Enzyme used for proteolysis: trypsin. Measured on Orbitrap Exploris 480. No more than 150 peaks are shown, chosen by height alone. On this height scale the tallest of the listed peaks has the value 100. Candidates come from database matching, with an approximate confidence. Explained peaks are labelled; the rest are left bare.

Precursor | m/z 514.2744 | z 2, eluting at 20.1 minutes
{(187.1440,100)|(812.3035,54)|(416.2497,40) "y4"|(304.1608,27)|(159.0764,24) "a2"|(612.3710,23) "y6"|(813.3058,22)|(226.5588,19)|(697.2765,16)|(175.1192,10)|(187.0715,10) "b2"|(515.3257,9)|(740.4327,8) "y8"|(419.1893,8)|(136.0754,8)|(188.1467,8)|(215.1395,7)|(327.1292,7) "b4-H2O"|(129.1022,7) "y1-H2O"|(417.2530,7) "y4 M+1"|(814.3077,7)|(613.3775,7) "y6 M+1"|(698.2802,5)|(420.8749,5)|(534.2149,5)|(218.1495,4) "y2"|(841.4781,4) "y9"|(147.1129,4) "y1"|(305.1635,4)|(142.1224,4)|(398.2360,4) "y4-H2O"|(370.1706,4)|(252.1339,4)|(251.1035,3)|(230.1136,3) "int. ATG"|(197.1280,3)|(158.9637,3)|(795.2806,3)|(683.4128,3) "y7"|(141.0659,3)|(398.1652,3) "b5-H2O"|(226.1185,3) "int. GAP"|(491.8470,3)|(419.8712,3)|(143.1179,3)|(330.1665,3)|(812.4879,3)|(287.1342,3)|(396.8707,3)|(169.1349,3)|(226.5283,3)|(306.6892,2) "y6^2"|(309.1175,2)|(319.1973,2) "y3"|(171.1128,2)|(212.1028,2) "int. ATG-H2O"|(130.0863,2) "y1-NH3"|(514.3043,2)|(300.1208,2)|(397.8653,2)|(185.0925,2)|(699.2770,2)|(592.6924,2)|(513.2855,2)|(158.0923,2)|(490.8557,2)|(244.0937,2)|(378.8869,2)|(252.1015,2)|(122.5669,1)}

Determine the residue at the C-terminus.
Lysine, i.e. K.

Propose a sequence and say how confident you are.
{"DATGAPVPTAK": "very strong, 99%"}

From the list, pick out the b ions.
b2.

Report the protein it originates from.
40S ribosomal protein S20 (DAEQUDRAFT_703080, A0A165TI18, Daedalea quercina), residues 12 to 22; the same sequence is also encoded elsewhere (other genes: 1).